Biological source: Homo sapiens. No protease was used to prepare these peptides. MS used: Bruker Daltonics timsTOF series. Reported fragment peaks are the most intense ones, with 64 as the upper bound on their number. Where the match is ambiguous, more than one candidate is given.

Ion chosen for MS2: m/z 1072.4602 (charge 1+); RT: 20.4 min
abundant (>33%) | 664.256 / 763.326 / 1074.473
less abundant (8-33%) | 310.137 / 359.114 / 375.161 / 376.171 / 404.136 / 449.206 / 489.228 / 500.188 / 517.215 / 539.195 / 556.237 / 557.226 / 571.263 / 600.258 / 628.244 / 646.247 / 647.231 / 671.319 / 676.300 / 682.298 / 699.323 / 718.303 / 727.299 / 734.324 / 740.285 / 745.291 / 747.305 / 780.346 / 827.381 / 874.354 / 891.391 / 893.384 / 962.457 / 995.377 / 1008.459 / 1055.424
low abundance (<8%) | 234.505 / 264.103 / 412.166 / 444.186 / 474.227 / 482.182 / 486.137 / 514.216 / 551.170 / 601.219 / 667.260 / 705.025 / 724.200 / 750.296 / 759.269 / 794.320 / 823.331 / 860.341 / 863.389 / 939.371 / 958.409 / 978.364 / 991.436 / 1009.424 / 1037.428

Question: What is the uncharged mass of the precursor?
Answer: 1071.453 Da; that is (m/z − 1.00728) times 1.

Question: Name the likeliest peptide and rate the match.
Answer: SSDNIM[Oxidation]VQY
Match probability: 0.99
Lower-ranked matches: none

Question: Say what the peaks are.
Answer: b6 at 664.256; b7 at 763.326; b6-NH3 at 647.231; precursor-NH3 at 1055.424; internal NIM[Oxidation] at 375.161; b8-NH3 at 874.354; precursor-CH4SO at 1008.459; y4 at 556.237; b5 at 517.215; b6-CH4SO at 600.258; b8 at 891.391; b7-CH4SO at 699.323; b6-H2O at 646.247; b8-CH4SO at 827.381; a5 at 489.228; b5-NH3 at 500.188; internal NIM[Oxidation] M+1 at 376.171; b4 at 404.136; y2 at 310.137; internal NIM[Oxidation]V at 474.227; a8 at 863.389

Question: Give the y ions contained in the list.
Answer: y2 and y4.